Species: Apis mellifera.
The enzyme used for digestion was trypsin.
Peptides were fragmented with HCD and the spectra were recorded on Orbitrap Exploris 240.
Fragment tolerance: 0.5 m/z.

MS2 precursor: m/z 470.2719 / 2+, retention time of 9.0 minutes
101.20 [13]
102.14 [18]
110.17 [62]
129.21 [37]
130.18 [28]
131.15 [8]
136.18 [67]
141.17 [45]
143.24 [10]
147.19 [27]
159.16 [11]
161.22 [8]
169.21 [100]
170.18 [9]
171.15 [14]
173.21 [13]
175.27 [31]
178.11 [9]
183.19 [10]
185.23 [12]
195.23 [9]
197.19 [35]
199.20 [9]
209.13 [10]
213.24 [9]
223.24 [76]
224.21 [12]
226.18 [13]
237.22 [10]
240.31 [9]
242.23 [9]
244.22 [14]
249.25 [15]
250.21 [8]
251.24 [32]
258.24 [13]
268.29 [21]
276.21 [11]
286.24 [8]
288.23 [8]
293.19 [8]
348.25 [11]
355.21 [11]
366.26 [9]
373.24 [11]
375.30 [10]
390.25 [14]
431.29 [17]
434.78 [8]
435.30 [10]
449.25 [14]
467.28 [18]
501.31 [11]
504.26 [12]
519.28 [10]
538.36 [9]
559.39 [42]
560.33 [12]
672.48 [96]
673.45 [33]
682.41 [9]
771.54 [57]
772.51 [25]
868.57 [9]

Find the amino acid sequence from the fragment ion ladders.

In neutral form, the 2+ precursor at m/z 470.2719 has a mass of 938.529 Da.

y ladder (C-terminus first), start = water + proton (19.018):
y1 175.27: +156.25 = R
y3 431.29: +256.02 = a gap consistent with K/Q + K/Q
y4 559.39: +128.10 = K/Q
y5 672.48: +113.09 = L/I
y6 771.54: +99.06 = V
y7 868.57: +97.03 = P
From: last y ion; to: whole peptide (MH+); difference: 70.97 = A

b series (read from the N-terminus; start 1.007, a proton):
b2 169.21: +168.20 = a gap (could be A + P, in either order)
b3 268.29: +99.08 = V

These steps get as far as APVL(K/Q)[256.02 Da]R, leaving the gaps open. Leu and Ile weigh the same, so both are written L.

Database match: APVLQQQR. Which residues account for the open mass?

- QQ: calculated 256.117, observed 256.02
Calculated mass 938.530 Da; observed 938.529 Da.

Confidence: 99%
Identified fragments:
141.17: a(2)
169.21: b(2)
175.27: y(1)
240.31: a(3)
268.29: b(3)
286.24: y(2)-NH3
431.29: y(3)
559.39: y(4)
560.33: y(4) iso1
672.48: y(5)
673.45: y(5) iso1
771.54: y(6)
772.51: y(6) iso1
868.57: y(7)